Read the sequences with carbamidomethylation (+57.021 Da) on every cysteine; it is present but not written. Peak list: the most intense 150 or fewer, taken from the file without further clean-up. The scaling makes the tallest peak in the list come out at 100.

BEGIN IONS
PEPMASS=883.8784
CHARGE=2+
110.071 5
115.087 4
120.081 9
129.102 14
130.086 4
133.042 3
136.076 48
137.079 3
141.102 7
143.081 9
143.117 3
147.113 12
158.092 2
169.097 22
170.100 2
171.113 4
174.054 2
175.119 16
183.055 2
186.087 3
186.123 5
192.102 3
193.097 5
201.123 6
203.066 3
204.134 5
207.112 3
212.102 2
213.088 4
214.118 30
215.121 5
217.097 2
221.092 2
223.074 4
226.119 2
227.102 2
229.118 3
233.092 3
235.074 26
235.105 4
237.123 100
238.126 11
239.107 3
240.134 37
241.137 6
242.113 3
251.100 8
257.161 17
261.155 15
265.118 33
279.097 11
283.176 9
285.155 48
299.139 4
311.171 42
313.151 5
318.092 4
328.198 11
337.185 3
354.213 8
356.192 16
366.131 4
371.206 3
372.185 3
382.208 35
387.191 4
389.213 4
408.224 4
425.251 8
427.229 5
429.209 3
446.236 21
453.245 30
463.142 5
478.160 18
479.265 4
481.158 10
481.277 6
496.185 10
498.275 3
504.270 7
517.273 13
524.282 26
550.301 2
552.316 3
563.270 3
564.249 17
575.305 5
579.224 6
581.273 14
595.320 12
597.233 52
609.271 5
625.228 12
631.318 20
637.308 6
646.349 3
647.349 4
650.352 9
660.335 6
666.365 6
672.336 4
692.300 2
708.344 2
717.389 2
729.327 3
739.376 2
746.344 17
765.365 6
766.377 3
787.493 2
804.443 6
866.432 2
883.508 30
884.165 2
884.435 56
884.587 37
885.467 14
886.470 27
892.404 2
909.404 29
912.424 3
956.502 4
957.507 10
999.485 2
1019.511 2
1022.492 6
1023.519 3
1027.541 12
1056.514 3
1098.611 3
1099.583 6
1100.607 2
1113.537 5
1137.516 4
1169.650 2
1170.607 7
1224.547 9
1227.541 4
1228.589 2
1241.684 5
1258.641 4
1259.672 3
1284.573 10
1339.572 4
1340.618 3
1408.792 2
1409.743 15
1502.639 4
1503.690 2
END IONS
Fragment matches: 147.113 is y1+, 204.134 is y2+, 261.155 is y3+, 389.213 is y4+, 446.236 is y5+, 517.273 is y6+, 631.318 is y7+, 746.344 is y8+, 909.404 is y9+, 1022.492 is y10+, 1137.516 is y11+, 1224.547 is y12+, 1339.572 is y13+, 1502.639 is y14+, 265.118 is b2+, 129.102 is y1-H2O+, 130.086 is y1-NH3+, 186.123 is y2-H2O+, 371.206 is y4-H2O+, 372.185 is y4-NH3+, 429.209 is y5-NH3+, 237.123 is a2+, 318.092 is internal-DSD, 366.131 is internal-YDS, 481.158 is internal-YDSD, 136.076 is Y immonium, 137.079 is Y immonium isotope, 238.126 is a2+ isotope
Peptide: TYYDSDIYDNAGQGGK (0.99)
Error: -0.5 ppm | Matched intensity: 27% | Cleavage: one end was not made by the enzyme | Order taken from the database: T1-Y2

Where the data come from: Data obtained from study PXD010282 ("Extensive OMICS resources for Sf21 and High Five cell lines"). The study's record names Spodoptera frugiperda and Trichoplusia ni. Conditions of this sample: strain: Sf21; material: cells; extract: tryptic peptides, high pH reversed-phase prefractionated; method: MaxQuant Andromeda peak list, HCD FTMS. Peptides were produced with trypsin as the protease. Fragment m/z values are singly charged equivalents where a charge could be assigned, and as recorded otherwise.